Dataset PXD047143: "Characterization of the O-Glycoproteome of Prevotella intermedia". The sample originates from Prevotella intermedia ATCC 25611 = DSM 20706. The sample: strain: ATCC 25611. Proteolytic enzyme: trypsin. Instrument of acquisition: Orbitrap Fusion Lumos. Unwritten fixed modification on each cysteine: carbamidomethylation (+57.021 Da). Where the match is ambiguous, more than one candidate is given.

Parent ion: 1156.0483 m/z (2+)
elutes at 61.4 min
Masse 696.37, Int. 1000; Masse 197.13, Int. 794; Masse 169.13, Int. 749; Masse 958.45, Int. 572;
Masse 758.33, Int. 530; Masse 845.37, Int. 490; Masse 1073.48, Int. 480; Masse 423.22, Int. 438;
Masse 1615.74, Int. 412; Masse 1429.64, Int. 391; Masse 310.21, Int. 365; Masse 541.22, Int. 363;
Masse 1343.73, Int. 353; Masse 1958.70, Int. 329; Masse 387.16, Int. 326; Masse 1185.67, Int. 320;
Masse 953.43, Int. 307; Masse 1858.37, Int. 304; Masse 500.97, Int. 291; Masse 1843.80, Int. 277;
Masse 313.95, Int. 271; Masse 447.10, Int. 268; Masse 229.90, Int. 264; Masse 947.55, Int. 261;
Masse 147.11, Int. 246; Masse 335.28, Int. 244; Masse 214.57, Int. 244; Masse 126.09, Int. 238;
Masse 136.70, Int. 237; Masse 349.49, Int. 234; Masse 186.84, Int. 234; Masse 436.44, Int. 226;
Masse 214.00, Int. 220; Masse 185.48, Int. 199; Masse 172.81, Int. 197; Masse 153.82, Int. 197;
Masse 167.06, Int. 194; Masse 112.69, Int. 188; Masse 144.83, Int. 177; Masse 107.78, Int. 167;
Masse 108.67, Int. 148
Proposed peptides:
#1 [Delta:H(2)C(2)]-AVLSNNAWGDALDISGYDFEK (0.85)
PTMs: an acetaldehyde adduct on the N-terminus
Calculated mass: 2310.0804 Da
Precursor mass error: +0.7 ppm
Backbone bonds with an ion: 10 of 20
Order not fixed by the main ion series: A1-V2, S4-A7, G9-L12, G16-D18, F19-E20
Annotation:
Masse 696.37, Int. 1000 [b(7)]; Masse 197.13, Int. 794 [b(2)]; Masse 169.13, Int. 749 [a(2)]; Masse 958.45, Int. 572 [y(8)];
Masse 758.33, Int. 530 [y(6)]; Masse 845.37, Int. 490 [y(7)]; Masse 1073.48, Int. 480 [y(9)]; Masse 423.22, Int. 438 [y(3)];
Masse 1615.74, Int. 412 [y(14)]; Masse 1429.64, Int. 391 [y(13)]; Masse 310.21, Int. 365 [b(3)]; Masse 541.22, Int. 363 [?];
Masse 1343.73, Int. 353 [?]; Masse 1958.70, Int. 329 [?]; Masse 387.16, Int. 326 [int. SNNA]; Masse 1185.67, Int. 320 [?];
Masse 953.43, Int. 307 [?]; Masse 1858.37, Int. 304 [?]; Masse 500.97, Int. 291 [?]; Masse 1843.80, Int. 277 [?];
Masse 313.95, Int. 271 [?]; Masse 447.10, Int. 268 [?]; Masse 229.90, Int. 264 [?]; Masse 947.55, Int. 261 [?];
Masse 147.11, Int. 246 [y(1)]; Masse 335.28, Int. 244 [?]; Masse 214.57, Int. 244 [?]; Masse 126.09, Int. 238 [?];
Masse 136.70, Int. 237 [?]; Masse 349.49, Int. 234 [?]; Masse 186.84, Int. 234 [?]; Masse 436.44, Int. 226 [?];
Masse 214.00, Int. 220 [?]; Masse 185.48, Int. 199 [?]; Masse 172.81, Int. 197 [?]; Masse 153.82, Int. 197 [?];
Masse 167.06, Int. 194 [?]; Masse 112.69, Int. 188 [?]; Masse 144.83, Int. 177 [?]; Masse 107.78, Int. 167 [?];
Masse 108.67, Int. 148 [?]